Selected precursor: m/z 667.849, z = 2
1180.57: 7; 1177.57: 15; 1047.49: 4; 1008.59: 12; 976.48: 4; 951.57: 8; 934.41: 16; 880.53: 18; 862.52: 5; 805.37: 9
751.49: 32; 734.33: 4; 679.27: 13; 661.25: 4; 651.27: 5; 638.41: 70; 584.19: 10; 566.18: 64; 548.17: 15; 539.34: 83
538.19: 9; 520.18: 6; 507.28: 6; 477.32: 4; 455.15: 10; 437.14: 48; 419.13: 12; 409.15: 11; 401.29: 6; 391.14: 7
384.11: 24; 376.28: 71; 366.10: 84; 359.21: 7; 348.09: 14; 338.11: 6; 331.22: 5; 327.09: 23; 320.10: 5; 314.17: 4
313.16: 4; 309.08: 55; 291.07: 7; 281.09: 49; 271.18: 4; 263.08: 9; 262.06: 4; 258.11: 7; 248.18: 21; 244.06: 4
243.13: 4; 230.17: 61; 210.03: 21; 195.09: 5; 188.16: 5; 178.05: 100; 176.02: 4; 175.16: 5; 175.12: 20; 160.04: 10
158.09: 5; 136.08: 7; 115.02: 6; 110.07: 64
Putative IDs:
- (tmt)-EQC(cam)SAELLR	90%
Modified residues: a TMT 6/10/11-plex tag on the N-terminus and carbamidomethylation on C3; Chemical formula: C52[13C]4H96N15[15N]O19S; Intensity explained: 12%; Backbone bonds with an ion: 6 of 8; Order not shown by the fragments: Q2-S4
Labelled peaks: 158.09 -> y1-NH3, 175.12 -> y1, 230.17 -> whole tag, 271.18 -> y2-NH3, 331.22 -> a1, 359.21 -> b1, 401.29 -> y3, 734.33 -> b4, 805.37 -> b5, 934.41 -> b6, 976.48 -> y8, 1047.49 -> b7

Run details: Protease for the digest: trypsin.